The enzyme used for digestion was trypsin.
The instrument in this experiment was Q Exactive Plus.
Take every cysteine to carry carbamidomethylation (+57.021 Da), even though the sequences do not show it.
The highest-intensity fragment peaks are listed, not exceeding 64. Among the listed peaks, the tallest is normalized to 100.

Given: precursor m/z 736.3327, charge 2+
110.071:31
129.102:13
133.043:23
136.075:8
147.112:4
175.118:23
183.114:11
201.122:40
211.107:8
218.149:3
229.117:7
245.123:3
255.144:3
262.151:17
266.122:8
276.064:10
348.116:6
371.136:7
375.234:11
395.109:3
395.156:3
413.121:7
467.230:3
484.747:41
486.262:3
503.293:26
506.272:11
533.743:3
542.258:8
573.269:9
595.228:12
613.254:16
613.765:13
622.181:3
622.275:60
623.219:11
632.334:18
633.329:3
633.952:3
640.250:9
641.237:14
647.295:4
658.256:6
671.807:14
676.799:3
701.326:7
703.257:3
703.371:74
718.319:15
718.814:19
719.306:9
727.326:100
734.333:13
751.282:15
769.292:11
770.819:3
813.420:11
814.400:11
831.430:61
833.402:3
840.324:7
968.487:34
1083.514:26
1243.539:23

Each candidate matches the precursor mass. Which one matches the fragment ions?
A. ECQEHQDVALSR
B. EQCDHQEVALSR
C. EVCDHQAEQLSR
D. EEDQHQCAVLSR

EVCDHQAEQLSR, option C.

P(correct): 99%
Fragment matches: 727.326 is precursor-H2O++; 703.371 is y6; 831.430 is y7; 622.275 is y10++; 484.747 is y8++; 201.122 is a2; 968.487 is y8; 110.071 is immonium H; 503.293 is y4; 1083.514 is y9; 175.118 is y1; 133.043 is immonium C(cam); 1243.539 is y10; 632.334 is y5; 262.151 is y2; 751.282 is b6-H2O; 671.807 is y11++; 641.237 is b5; 613.765 is y10-NH3++; 813.420 is y7-H2O; 375.234 is y3; 769.292 is b6; 623.219 is b5-H2O; 814.400 is y7-NH3; 276.064 is internal CD; 542.258 is y9++; 266.122 is internal HQ; 211.107 is b2-H2O; 371.136 is b3-H2O; 840.324 is b7; 413.121 is internal CDH; 229.117 is b2; 245.123 is y2-NH3; 486.262 is y4-NH3; 533.743 is y9-NH3++